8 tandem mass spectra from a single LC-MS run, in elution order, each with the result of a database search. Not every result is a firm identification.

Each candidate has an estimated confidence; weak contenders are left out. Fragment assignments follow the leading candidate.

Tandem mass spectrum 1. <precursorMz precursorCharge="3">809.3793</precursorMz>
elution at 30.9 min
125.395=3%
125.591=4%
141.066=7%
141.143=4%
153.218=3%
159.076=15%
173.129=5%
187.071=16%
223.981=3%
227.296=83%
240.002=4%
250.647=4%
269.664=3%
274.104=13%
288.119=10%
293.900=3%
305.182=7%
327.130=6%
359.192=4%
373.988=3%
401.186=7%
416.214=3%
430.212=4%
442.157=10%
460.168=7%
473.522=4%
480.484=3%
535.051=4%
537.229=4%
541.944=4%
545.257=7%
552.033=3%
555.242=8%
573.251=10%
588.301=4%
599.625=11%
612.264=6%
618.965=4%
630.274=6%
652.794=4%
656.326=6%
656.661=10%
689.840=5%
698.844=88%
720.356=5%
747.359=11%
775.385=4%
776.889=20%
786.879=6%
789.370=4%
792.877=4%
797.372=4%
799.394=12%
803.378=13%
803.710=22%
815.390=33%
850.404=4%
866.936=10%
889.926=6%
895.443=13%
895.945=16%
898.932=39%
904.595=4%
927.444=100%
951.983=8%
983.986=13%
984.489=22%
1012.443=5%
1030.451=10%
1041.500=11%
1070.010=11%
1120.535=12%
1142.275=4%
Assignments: 305.182 y3 | 588.301 y6 | 815.390 y9 | 698.844 y15²⁺ | 776.889 y17²⁺ | 850.404 y18²⁺ | 898.932 y19²⁺ | 927.444 y20²⁺ | 983.986 y21²⁺ | 1041.500 y22²⁺ | 1070.010 y23²⁺ | 1120.535 y24²⁺ | 747.359 y24³⁺ | 187.071 b2 | 288.119 b3 | 460.168 b5 | 573.251 b6 | 630.274 b7 | 1030.451 b11 | 416.214 y4-H2O | 797.372 y9-H2O | 689.840 y15-H2O²⁺ | 866.936 y19-CH4SO²⁺ | 889.926 y19-H2O²⁺ | 895.443 y20-CH4SO²⁺ | 951.983 y21-CH4SO²⁺ | 327.130 b4-H2O | 442.157 b5-H2O | 555.242 b6-H2O | 612.264 b7-H2O | 1012.443 b11-H2O | 159.076 a2 | 545.257 a6 | 803.378 p-H2O³⁺ | 803.710 p-NH3³⁺ | 274.104 TGD internal | 401.186 PM[Oxidation]GV internal | 895.945 y20-CH4SO²⁺+i | 984.489 y21²⁺+i
Candidate peptides:
1. GETGDLGPM[Oxidation]GVPGRDGVP[Oxidation]GGPGETGK, probability 30%
2. GETGDLGPM[Oxidation]GVP[Oxidation]GRDGVPGGPGETGK, probability 5%
Measured neutral mass: 2425.116 Da

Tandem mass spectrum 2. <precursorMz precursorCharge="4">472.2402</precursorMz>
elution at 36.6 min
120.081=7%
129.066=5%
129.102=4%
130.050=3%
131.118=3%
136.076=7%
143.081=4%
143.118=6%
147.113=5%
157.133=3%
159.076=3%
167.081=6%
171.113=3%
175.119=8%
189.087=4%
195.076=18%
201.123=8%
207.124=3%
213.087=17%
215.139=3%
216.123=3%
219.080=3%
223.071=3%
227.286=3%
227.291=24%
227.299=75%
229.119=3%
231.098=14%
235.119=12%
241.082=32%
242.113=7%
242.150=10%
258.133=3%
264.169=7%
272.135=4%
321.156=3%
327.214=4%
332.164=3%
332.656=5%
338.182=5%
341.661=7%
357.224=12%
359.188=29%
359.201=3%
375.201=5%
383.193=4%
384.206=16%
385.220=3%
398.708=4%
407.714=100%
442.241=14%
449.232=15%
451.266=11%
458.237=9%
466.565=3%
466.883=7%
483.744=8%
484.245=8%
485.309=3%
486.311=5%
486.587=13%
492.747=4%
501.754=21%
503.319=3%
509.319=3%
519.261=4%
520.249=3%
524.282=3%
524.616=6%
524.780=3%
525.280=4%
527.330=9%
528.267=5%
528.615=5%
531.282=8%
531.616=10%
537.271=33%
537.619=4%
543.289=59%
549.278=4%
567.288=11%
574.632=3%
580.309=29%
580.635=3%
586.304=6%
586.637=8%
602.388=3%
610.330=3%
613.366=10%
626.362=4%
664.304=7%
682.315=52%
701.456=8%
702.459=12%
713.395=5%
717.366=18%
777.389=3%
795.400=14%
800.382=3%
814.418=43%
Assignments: 175.119 y1 | 338.182 y2 | 451.266 y3 | 580.309 y4 | 717.366 y5 | 359.188 y5²⁺ | 814.418 y6 | 407.714 y6²⁺ | 458.237 y7²⁺ | 501.754 y8²⁺ | 537.271 y9²⁺ | 486.587 y12³⁺ | 524.282 y13³⁺ | 543.289 y14³⁺ | 586.304 y15³⁺ | 321.156 y2-NH3 | 398.708 y6-H2O²⁺ | 449.232 y7-H2O²⁺ | 492.747 y8-H2O²⁺ | 528.267 y9-H2O²⁺ | 241.082 b2-H2O | 567.288 b5-H2O | 682.315 b6-H2O | 341.661 b6-H2O²⁺ | 795.400 b7-H2O | 231.098 a2 | 143.118 GL-CO internal | 159.076 AS internal | 171.113 GL internal | 189.087 ST internal | 201.123 DI-CO internal | 207.124 PH-CO internal | 229.119 DI internal | 235.119 PH internal | 272.135 RD internal | 327.214 GLR internal | 385.220 LRD internal | 442.241 GLRD internal | 136.076 immonium Y | 586.637 y15³⁺+i
Candidate peptides:
1. EQ[Deamidated]GLRDIASTPHELYR, probability 95%
Molecular formula: C81H128N24O28
Explained intensity: 59%
Measured neutral mass: 1884.932 Da
Residues whose order the peaks leave open: R5-I7

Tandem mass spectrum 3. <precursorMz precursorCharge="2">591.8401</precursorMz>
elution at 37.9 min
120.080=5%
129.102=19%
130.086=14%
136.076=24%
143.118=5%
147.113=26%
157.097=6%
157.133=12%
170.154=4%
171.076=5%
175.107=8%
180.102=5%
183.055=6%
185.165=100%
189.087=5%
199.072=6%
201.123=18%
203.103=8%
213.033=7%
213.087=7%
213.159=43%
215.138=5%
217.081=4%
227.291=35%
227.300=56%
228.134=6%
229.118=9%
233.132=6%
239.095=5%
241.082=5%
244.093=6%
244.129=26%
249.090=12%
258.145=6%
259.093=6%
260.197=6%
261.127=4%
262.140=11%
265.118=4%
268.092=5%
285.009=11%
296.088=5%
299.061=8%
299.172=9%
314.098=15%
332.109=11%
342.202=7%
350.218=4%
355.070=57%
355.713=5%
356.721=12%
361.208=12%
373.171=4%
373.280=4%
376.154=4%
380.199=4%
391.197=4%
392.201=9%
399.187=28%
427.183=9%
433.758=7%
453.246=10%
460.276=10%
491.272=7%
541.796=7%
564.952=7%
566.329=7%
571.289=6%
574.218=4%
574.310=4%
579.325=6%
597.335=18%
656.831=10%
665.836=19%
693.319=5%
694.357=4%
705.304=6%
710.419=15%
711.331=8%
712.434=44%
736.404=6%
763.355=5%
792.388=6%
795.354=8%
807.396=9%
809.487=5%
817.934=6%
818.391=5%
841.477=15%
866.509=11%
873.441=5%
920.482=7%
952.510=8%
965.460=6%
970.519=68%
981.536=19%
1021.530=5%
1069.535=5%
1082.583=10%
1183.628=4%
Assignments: 147.113 y1 | 260.197 y2 | 373.280 y3 | 712.434 y6 | 356.721 y6²⁺ | 841.477 y7 | 970.519 y8 | 213.159 b2 | 342.202 b3 | 129.102 y1-H2O | 130.086 y1-NH3 | 952.510 y8-H2O | 792.388 b7-H2O | 185.165 a2 | 453.246 PQNL internal | 566.329 PQNLI internal
Candidate peptides:
1. LVEEPQNLIK, probability 99%
Molecular formula: C53H91N13O17
Explained intensity: 33%
Measured neutral mass: 1181.666 Da
Residues whose order the peaks leave open: L1-V2, P5-N7

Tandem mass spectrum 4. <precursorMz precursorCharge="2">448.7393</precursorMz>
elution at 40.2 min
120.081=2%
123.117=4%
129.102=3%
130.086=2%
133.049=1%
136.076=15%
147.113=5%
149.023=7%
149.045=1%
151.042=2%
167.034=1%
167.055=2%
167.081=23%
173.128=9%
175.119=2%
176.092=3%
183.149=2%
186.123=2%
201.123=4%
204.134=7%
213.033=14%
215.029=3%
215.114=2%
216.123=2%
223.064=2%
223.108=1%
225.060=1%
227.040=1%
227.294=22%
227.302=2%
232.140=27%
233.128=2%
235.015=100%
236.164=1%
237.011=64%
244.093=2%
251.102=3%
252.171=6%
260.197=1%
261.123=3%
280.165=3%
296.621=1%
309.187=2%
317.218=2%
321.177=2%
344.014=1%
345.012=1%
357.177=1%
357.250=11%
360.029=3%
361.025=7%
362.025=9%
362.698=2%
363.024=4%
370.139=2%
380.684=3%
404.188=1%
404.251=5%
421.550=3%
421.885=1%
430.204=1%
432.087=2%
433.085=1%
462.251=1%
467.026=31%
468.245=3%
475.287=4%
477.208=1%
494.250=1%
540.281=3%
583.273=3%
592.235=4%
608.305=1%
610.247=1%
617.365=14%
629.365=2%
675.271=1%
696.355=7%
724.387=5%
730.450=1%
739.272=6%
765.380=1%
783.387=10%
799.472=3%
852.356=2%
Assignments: 147.113 y1 | 321.177 y3 | 468.245 y4 | 583.273 y5 | 696.355 y6 | 783.387 y7 | 201.123 b2 | 129.102 y1-H2O | 130.086 y1-NH3 | 765.380 y7-H2O | 173.128 a2 | 120.081 immonium F
Candidate peptides:
1. LSLDFSSK, probability 90%
Molecular formula: C40H65N9O14
Explained intensity: 10%
Measured neutral mass: 895.464 Da
Residues whose order the peaks leave open: none

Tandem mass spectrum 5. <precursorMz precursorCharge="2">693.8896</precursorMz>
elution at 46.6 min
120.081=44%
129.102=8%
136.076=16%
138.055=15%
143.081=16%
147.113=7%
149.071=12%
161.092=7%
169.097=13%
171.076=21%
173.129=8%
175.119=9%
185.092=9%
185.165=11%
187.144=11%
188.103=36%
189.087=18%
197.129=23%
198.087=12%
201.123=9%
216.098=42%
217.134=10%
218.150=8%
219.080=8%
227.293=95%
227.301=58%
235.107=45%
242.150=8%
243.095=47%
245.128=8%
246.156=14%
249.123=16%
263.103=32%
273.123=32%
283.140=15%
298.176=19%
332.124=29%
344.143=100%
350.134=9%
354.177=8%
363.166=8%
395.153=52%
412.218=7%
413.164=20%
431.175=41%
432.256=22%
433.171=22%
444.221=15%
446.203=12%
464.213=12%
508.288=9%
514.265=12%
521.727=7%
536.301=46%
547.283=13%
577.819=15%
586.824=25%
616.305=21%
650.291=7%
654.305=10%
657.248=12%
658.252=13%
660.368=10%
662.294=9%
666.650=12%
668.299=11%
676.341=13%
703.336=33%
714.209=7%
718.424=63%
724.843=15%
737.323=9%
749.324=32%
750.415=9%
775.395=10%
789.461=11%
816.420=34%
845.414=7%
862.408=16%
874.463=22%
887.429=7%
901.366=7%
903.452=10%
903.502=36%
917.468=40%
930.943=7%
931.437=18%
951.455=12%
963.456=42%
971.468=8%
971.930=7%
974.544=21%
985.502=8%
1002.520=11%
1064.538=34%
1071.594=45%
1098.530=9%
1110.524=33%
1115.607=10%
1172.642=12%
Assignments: 175.119 y1 | 508.288 y4 | 718.424 y6 | 789.461 y7 | 903.502 y8 | 974.544 y9 | 1071.594 y10 | 536.301 y10²⁺ | 1172.642 y11 | 586.824 y11²⁺ | 577.819 y11-H2O²⁺ | 197.129 b2-H2O | 298.176 b3-H2O | 187.144 a2 | 136.076 immonium Y
Candidate peptides:
1. LTTPANAPIGLYR, probability 99%
Molecular formula: C63H103N17O18
Explained intensity: 18%
Measured neutral mass: 1385.765 Da
Residues whose order the peaks leave open: L1-T2, P8-I9, G10-Y12

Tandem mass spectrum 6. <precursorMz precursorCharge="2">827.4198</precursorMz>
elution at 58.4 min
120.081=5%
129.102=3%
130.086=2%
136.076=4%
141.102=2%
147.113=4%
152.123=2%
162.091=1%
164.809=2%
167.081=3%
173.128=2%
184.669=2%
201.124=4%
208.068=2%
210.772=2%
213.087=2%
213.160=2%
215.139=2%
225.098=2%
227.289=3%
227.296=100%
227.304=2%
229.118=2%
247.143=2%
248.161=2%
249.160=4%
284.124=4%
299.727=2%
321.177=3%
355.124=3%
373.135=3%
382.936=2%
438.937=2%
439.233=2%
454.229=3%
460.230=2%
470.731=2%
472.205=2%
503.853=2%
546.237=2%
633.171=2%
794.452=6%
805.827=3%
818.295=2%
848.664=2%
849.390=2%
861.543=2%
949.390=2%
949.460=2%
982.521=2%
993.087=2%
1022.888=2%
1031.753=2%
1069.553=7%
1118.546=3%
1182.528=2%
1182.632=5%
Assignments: 147.113 y1 | 982.521 y9 | 1069.553 y10 | 1182.632 y11 | 373.135 b3 | 472.205 b4 | 129.102 y1-H2O | 130.086 y1-NH3 | 355.124 b3-H2O | 136.076 immonium Y
Candidate peptides:
1. EDQVLSYINGVTTSK, probability 90%
Molecular formula: C71H116N18O27
Explained intensity: 14%
Measured neutral mass: 1652.825 Da
Residues whose order the peaks leave open: E1-Q3, Y7-S14

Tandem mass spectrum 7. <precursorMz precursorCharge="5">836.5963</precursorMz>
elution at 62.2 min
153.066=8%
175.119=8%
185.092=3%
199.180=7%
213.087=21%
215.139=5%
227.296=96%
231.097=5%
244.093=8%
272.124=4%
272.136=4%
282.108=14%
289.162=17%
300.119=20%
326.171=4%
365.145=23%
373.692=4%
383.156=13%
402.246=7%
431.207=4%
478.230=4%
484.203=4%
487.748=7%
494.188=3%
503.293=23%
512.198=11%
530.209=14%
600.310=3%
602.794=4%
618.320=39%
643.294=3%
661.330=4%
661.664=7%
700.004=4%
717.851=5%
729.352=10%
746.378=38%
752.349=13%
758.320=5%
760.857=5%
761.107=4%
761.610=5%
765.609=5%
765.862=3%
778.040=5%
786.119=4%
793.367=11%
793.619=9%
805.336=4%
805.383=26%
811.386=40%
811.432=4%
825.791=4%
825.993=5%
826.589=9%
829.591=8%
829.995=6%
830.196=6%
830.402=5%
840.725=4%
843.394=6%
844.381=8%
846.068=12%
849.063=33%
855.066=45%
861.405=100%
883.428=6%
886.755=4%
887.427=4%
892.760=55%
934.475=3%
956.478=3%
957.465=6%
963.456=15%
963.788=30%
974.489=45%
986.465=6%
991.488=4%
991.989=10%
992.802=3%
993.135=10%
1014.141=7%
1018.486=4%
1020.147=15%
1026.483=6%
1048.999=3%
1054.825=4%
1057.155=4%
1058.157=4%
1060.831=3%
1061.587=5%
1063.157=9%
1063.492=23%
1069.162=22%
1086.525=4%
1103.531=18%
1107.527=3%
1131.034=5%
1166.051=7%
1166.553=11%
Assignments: 175.119 y1 | 289.162 y2 | 402.246 y3 | 503.293 y4 | 618.320 y5 | 746.378 y6 | 373.692 y6²⁺ | 861.405 y7 | 431.207 y7²⁺ | 974.489 y8 | 487.748 y8²⁺ | 1103.531 y9 | 602.794 y10²⁺ | 752.349 y13²⁺ | 717.851 b13²⁺ | 991.488 b17²⁺ | 661.330 b17³⁺ | 1048.999 b18²⁺ | 1166.051 b20²⁺ | 811.386 b21³⁺ | 855.066 b22³⁺ | 892.760 b23³⁺ | 963.456 b25³⁺ | 1069.162 b28³⁺ | 272.136 y2-NH3 | 600.310 y5-H2O | 729.352 y6-NH3 | 843.394 y7-H2O | 844.381 y7-NH3 | 956.478 y8-H2O | 957.465 y8-NH3 | 185.092 PD-CO internal | 213.087 PD internal | 215.139 TI internal | 231.097 TE internal | 244.093 DQ internal | 282.108 PDS-H2O internal | 300.119 PDS internal | 326.171 LPD internal | 530.209 PDSTE internal | 643.294 PDSTEI internal | 661.664 b17³⁺+i | 963.788 b25³⁺+i | 1166.553 b20²⁺+i
Candidate peptides:
1. EQGLRDIASTPHELYRN[Deamidated]DYATMLPDSTEIDQDTINR, probability 80%
2. EQ[Deamidated]GLRDIASTPHELYRNDYATMLPDSTEIDQDTINR, probability 5%
Measured neutral mass: 4177.945 Da

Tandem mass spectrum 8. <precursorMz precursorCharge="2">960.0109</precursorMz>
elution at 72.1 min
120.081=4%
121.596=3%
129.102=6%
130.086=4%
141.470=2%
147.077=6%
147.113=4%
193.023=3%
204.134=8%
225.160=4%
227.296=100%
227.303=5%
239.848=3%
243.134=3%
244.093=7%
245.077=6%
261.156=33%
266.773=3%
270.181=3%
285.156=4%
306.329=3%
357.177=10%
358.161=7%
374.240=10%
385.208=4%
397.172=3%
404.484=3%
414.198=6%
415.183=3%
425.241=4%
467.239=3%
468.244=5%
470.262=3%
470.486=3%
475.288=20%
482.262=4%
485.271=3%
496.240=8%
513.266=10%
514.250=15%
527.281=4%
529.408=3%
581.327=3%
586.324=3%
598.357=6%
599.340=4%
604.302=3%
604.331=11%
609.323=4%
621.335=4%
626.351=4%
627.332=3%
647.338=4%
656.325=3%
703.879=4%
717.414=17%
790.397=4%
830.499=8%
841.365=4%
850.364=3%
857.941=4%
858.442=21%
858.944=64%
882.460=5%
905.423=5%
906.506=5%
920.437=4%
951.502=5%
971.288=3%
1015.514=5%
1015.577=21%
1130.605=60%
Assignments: 147.113 y1 | 204.134 y2 | 261.156 y3 | 374.240 y4 | 475.288 y5 | 604.331 y6 | 717.414 y7 | 830.499 y8 | 1015.577 y10 | 1130.605 y11 | 647.338 y12²⁺ | 703.879 y13²⁺ | 270.181 b3 | 513.266 b5 | 626.351 b6 | 130.086 y1-NH3 | 586.324 y6-H2O | 496.240 b5-NH3 | 609.323 b6-NH3 | 129.102 a2 | 485.271 a5 | 598.357 a6 | 951.502 p-NH3²⁺ | 285.156 GLN internal | 357.177 LNE internal | 414.198 GLNE internal | 470.262 LNEL internal
Candidate peptides:
1. VGLNELYN[Deamidated]GQILETIGGK, probability 95%
Molecular formula: C85H139N21O29
Explained intensity: 44%
Measured neutral mass: 1918.007 Da
Residues whose order the peaks leave open: V1-L3, N4-E5, G9-Q10

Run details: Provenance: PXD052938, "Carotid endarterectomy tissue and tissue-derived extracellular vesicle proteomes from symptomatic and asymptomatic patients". Species sampled: Homo sapiens. Digested with trypsin. The instrument was Orbitrap Exploris 480, and the fragmentation method was HCD.